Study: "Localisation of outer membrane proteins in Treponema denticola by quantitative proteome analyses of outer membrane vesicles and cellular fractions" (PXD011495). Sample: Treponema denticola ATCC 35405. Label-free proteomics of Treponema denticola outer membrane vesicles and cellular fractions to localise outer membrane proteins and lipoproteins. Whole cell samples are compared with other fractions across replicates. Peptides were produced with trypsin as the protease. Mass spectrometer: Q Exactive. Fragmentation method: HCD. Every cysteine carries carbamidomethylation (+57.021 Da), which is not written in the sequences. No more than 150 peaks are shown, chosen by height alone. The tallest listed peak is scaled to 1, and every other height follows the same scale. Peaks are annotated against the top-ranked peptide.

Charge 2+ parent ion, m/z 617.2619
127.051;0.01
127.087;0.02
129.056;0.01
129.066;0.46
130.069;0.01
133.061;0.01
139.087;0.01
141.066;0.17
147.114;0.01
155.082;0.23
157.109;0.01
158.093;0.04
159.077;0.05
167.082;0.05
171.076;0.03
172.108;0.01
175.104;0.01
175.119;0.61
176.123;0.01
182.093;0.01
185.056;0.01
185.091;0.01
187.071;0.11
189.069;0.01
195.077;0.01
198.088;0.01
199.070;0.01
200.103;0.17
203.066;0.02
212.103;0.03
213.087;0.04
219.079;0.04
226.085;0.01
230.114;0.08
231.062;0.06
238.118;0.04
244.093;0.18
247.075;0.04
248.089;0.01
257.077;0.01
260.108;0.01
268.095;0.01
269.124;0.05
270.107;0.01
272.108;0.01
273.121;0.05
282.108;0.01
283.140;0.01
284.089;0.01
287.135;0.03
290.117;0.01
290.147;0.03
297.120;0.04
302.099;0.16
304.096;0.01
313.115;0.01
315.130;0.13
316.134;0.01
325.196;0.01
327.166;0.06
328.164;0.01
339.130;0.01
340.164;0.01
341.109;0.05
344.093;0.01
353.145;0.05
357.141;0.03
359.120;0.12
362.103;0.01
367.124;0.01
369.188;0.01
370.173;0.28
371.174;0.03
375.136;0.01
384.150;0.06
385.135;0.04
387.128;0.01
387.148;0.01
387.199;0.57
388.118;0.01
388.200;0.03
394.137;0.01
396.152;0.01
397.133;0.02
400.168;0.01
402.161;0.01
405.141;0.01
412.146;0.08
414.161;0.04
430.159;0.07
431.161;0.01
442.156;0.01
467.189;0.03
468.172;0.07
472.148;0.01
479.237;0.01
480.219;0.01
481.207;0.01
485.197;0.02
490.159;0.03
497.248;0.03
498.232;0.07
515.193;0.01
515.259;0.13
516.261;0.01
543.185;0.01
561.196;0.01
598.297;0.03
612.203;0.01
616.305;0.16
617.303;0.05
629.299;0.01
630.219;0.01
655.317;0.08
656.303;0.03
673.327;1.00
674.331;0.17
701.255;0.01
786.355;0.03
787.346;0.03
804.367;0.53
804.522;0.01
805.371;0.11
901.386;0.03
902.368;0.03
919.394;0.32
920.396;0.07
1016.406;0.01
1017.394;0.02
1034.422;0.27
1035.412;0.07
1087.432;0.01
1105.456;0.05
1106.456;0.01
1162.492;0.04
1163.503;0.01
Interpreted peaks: 175.119 y1, 290.147 y2, 387.199 y3, 515.259 y4, 673.327 y6, 804.367 y7, 919.394 y8, 1034.422 y9, 1105.456 y10, 129.066 b2, 200.103 b3, 315.130 b4, 430.159 b5, 561.196 b6, 157.109 y1-H2O, 158.093 y1-NH3, 273.121 y2-NH3, 369.188 y3-H2O, 370.173 y3-NH3, 497.248 y4-H2O, 498.232 y4-NH3, 598.297 y5-H2O, 655.317 y6-H2O, 656.303 y6-NH3, 328.164 y6-H2O²⁺, 786.355 y7-H2O, 787.346 y7-NH3, 901.386 y8-H2O, 902.368 y8-NH3, 1016.406 y9-H2O, 1017.394 y9-NH3, 182.093 b3-H2O, 297.120 b4-H2O, 412.146 b5-H2O, 543.185 b6-H2O, 701.255 b8-H2O, 172.108 a3, 287.135 a4, 402.161 a5, 141.066 internal GT-H2O, 159.077 internal GT, 185.091 internal PD-CO, 187.071 internal AD, 189.069 internal MG, 203.066 internal DD-CO, 212.103 internal TQ-H2O, 213.087 internal PD, 219.079 internal DM-CO, 230.114 internal TQ, 231.062 internal DD, 244.093 internal GAD, 247.075 internal DM, 272.108 internal MGT-H2O, 290.117 internal MGT, 302.099 internal ADD, 304.096 internal DMG, 327.166 internal TQP, 359.120 internal GADD, 362.103 internal DDM, 405.141 internal DMGT, 130.069 b2 M+1, 176.123 y1 M+1, 316.134 b4 M+1, 371.174 y3-NH3 M+1, 388.200 y3 M+1, 431.161 b5 M+1, 516.261 y4 M+1, 674.331 y6 M+1, 805.371 y7 M+1, 920.396 y8 M+1, 1106.456 y10 M+1
Putative peptide: AGADDMGTQPDR
Estimated probability: 0.99
Elemental formula: C47H76N16O21S
Monoisotopic mass: 1232.5092 Da
Backbone bonds with an ion: 9 of 11
Measured neutral mass: 1232.509 Da
Order not fixed by the main ion series: A1-G2, G7-T8